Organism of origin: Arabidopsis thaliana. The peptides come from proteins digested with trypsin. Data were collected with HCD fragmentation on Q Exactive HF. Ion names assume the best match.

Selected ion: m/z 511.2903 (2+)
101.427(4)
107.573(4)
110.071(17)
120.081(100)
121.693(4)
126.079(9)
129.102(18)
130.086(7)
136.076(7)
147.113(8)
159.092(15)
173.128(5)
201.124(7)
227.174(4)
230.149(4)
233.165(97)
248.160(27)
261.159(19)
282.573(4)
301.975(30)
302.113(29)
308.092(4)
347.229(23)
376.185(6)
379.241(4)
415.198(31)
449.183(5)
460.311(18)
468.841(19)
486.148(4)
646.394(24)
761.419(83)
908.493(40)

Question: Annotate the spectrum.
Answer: 147.113 [y1 +K], 248.160 [y2 +T], 347.229 [y3 +V], 460.311 [y4 +L], 646.394 [y5 +W], 761.419 [y6 +D], 908.493 [y7 +F], 261.159 [b2 +LF], 376.185 [b3 +D], 129.102 [y1-H2O], 130.086 [y1-NH3], 230.149 [y2-H2O], 233.165 [a2], 173.128 [internal-VT-CO], 201.124 [internal-VT], 302.113 [internal-DW], 415.198 [internal-DWL], 449.183 [internal-FDW], 120.081 [immonium F], 159.092 [immonium W]

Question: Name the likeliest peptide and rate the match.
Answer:
1. LFDWLVTK | firm, 99%